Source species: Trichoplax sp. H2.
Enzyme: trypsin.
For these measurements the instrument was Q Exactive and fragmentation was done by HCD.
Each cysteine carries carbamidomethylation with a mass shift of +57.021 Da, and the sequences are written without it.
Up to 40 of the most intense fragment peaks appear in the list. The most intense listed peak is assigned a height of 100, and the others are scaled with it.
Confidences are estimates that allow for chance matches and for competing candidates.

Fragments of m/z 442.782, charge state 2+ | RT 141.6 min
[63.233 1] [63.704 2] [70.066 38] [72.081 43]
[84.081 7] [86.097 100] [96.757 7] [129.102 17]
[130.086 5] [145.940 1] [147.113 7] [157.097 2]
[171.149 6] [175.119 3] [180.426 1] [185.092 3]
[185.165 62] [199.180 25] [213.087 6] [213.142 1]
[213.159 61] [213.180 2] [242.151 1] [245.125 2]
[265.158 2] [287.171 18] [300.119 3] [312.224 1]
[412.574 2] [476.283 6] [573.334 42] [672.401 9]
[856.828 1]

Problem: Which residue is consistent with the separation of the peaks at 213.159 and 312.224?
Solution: The residue mass of valine (V) is 99.068, which matches the gap of 99.065.

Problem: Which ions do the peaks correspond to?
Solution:
y(1): 175.119
y(4): 476.283
y(5): 573.334
y(5)^2: 287.171
y(6): 672.401
b(2): 213.159
b(3): 312.224
y(2)-NH3: 245.125
a(2): 185.165
imm P: 70.066
imm V: 72.081
imm L/I: 86.097

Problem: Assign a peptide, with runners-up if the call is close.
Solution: VIVPTISR (confidence 0.95)

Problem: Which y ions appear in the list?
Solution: y1, y4, y5 and y6.

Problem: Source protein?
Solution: CUB domain-containing protein (TRIADDRAFT_55983, B3RTN0, Trichoplax adhaerens), residues 316 to 323.